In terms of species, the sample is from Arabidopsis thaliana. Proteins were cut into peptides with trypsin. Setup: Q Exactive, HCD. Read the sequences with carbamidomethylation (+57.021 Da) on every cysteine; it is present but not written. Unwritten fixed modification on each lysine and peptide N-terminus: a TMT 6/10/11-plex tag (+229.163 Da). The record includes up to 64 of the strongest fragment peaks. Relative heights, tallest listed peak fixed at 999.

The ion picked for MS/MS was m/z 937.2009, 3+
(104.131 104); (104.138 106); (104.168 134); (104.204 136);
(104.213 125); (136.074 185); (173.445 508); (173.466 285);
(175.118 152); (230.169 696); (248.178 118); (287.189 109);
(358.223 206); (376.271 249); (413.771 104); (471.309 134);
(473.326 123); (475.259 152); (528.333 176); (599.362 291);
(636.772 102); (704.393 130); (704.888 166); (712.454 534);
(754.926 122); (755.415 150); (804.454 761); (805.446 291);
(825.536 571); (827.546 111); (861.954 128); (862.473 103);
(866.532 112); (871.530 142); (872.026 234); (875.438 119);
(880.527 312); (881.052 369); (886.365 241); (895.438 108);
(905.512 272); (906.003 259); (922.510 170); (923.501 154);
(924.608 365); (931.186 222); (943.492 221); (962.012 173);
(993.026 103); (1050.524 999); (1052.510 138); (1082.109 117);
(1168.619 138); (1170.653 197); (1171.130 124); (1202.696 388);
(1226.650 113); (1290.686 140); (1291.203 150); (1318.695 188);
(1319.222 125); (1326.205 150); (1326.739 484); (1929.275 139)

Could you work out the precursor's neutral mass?
Computed: 2808.581 Da. Method: (m/z − 1.00728) × 3.

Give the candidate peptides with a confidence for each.
GALGALLVYDVTKPTTFENVSR (99%)

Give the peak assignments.
y1	175.118
y4	475.259
y9	1050.524
y10(2+)	704.393
y11(2+)	754.926
y12(2+)	804.454
y13(2+)	861.954
y14(2+)	943.492
y15(2+)	993.026
b1	287.189
b2	358.223
b3	471.309
b4	528.333
b5	599.362
b6	712.454
b7	825.536
b8	924.608
b10	1202.696
b13(2+)	880.527
b13-18(2+)	871.530
b13-17(2+)	872.026
parent-18(3+)	931.186
imm. Y	136.074
whole tag	230.169
y10(2+)+i	704.888

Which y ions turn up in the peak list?
y1, y4, y9, y10, y11, y12, y13, y14 and y15.

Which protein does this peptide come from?
Ras-related protein RABA2a (RABA2A, O04486), residues 84 to 105 (shared; other genes: 1).

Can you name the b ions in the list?
b1, b2, b3, b4, b5, b6, b7, b8, b10 and b13.